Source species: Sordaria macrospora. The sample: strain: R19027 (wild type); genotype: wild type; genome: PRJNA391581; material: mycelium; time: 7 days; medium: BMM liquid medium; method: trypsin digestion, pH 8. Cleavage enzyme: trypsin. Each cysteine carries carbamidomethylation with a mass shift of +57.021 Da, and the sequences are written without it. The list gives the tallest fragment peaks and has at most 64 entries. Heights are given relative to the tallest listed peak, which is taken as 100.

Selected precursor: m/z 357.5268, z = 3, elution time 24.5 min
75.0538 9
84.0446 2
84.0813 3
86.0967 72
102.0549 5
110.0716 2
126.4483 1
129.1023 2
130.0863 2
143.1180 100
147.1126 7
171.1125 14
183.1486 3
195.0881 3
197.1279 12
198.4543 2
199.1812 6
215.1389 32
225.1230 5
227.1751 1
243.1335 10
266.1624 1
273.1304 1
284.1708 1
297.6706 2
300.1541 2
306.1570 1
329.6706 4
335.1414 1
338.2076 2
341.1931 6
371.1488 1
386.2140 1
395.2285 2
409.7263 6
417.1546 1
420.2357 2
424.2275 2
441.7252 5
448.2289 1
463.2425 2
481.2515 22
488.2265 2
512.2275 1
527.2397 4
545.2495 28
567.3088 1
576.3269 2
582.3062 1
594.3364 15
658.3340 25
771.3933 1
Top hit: GIELLGM(+15.99)GHK
Probability: 99%
Theoretical neutral mass: 1069.5590 Da
Backbone bonds with an ion: 8 of 9
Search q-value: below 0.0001
Protein: Rieske domain-containing protein (SMACR_07575, A0A8S8ZZE5)
Species: Sordaria macrospora
Order not fixed by the main ion series: G1-I2
Matched peaks: 143.1180 is a2; 86.0967 is imm. L/I; 215.1389 is int. IE-CO; 545.2495 is y5; 658.3340 is y6; 481.2515 is y5-CH4SO; 594.3364 is y6-CH4SO; 171.1125 is b2; 243.1335 is int. IE; 147.1126 is y1; 341.1931 is y3; 199.1812 is int. LL-CO; 102.0549 is imm. E; 225.1230 is int. IE-H2O; 441.7252 is y8-H2O++; 329.6706 is y6++; 84.0813 is imm. K-NH3; 195.0881 is int. GH; 129.1023 is y1-H2O; 297.6706 is y6-CH4SO++; 130.0863 is y1-NH3; 395.2285 is b4-H2O; 488.2265 is y4; 424.2275 is y4-CH4SO; 110.0716 is imm. H; 84.0446 is imm. E-H2O; 300.1541 is b3; 386.2140 is y7++; 227.1751 is int. LL; 266.1624 is y2-H2O; 273.1304 is y5++; 284.1708 is y2